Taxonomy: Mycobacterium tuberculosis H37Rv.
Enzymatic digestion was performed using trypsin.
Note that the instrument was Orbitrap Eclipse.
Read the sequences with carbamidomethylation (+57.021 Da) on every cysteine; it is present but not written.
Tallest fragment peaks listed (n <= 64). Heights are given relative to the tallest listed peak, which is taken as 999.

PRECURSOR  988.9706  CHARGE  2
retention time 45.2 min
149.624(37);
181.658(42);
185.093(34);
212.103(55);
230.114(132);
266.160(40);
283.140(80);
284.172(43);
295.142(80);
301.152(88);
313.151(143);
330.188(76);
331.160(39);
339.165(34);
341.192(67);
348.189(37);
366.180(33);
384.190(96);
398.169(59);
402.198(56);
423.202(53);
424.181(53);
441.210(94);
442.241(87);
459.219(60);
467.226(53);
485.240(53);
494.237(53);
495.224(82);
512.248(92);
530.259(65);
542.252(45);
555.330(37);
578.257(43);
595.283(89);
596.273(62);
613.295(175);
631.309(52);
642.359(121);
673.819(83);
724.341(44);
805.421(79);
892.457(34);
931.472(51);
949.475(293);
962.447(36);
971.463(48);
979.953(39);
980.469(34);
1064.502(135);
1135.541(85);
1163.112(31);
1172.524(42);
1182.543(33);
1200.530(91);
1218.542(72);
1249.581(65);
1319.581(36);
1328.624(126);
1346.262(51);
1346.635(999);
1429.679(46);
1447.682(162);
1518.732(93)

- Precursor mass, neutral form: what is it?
  The calculation (m/z − 1.00728) × 2 returns 1975.927 Da.

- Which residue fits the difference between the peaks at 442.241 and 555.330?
  The peaks are 113.089 apart, matching leucine or isoleucine (L/I) with residue mass 113.084.

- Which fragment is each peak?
  284.172 (y2 +HK), 341.192 (y3 +G), 442.241 (y4 +T), 555.330 (y5 +L), 642.359 (y6 +S), 805.421 (y7 +Y), 892.457 (y8 +S), 949.475 (y9 +G), 1064.502 (y10 +D), 1135.541 (y11 +A), 1249.581 (y12 +N), 1346.635 (y13 +P), 673.819 (y13^2), 1447.682 (y14 +T), 724.341 (y14^2), 1518.732 (y15 +A), 230.114 (b3 +AGT), 331.160 (b4 +T), 459.219 (b5 +Q), 530.259 (b6 +A), 631.309 (b7 +T), 1172.524 (b13), 266.160 (y2-H2O), 931.472 (y9-H2O), 1328.624 (y13-H2O), 1429.679 (y14-H2O), 212.103 (b3-H2O), 313.151 (b4-H2O), 441.210 (b5-H2O), 512.248 (b6-H2O), 613.295 (b7-H2O), 979.953 (precursor-H2O^2), 980.469 (precursor-NH3^2), 283.140 (internal PNA), 301.152 (internal TQA), 384.190 (internal ATPN), 398.169 (internal PNAD), 402.198 (internal TTQA)

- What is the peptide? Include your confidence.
  AGTTQATPNADGSYSLTGHK [99%]

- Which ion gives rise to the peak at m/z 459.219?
  mz=459.219; ion=b5; description=the first 5 residues (AGTTQ), charge 1+

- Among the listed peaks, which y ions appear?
  y2, y3, y4, y5, y6, y7, y8, y9, y10, y11, y12, y13, y14 and y15.

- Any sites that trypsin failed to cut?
  None present.